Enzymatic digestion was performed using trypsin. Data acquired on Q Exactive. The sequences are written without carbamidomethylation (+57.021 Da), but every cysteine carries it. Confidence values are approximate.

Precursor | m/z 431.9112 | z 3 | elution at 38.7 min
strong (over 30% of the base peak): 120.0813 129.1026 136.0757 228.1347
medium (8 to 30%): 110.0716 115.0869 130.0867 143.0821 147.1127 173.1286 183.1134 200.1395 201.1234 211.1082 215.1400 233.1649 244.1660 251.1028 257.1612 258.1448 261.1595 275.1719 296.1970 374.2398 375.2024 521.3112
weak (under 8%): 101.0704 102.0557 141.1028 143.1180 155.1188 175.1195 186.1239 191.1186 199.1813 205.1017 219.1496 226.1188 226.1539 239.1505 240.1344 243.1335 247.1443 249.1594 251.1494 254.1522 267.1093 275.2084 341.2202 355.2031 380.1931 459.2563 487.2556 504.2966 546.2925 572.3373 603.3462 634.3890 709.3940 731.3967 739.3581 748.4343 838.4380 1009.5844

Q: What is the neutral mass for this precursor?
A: Neutral mass = 3 × (m/z − 1.00728) = 1292.712 Da.

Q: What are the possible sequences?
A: AASLIEHLTNPK
P(correct): 0.99
Lower-ranked matches: nothing close

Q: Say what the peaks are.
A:
| m/z | ion |
|---|---|
| 129.10 | y1-H2O |
| 115.09 | a2 |
| 147.11 | y1 |
| 110.07 | immonium H |
| 130.09 | y1-NH3 |
| 244.17 | y2 |
| 143.08 | b2 |
| 355.20 | y6++ |
| 709.39 | y6 |
| 838.44 | y7 |
| 226.15 | y2-H2O |
| 459.26 | y4 |
| 572.34 | y5 |
| 102.06 | immonium E |

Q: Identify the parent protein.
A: Mannosylglycerate hydrolase MGH1-like glycoside hydrolase domain-containing protein (TPE_0731, S5ZKY4, Treponema pedis), residues 265 to 276.

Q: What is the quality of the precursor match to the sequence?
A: The error is +2.3 ppm relative to the theoretical m/z of 431.9102.

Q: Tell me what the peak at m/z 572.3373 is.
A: m/z: 572.3373 | Ion: y5 | Description: the last 5 residues (LTNPK), charge 1+

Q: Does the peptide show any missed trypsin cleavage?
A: No, none.